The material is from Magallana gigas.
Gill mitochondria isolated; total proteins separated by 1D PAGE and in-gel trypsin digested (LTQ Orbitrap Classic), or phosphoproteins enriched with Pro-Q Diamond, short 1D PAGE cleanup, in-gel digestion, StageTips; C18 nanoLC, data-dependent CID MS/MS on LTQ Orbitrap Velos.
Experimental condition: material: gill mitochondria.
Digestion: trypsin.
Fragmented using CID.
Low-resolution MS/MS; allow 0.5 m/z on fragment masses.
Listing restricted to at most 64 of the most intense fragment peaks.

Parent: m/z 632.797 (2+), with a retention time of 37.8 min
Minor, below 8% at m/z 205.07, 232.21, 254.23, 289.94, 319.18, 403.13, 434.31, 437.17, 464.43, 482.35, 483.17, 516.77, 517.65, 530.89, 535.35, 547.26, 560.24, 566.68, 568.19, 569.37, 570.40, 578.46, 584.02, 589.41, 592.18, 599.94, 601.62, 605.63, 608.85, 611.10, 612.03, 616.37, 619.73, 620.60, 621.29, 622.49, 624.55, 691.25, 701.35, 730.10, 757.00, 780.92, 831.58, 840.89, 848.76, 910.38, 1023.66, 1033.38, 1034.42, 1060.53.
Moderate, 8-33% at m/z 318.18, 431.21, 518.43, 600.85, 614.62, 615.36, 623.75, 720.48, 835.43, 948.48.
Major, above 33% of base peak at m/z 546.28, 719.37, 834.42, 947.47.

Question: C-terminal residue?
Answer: The residue is arginine (R).

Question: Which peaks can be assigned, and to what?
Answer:
719.37 y7
834.42 y8
947.47 y9
546.28 b5
318.18 b3
720.48 y7+i
623.75 precursor-H2O^2
948.48 y9+i
835.43 y8+i
615.36 a6
431.21 b4
1033.38 b10
547.26 b5+i
205.07 b2
232.21 y2
434.31 y4
701.35 y7-H2O
1034.42 b10+i
530.89 y10^2

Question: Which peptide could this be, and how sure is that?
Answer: M[+15.9949]GLLDPSTSDGR
Probability correct: 99%
Other possibilities: nothing close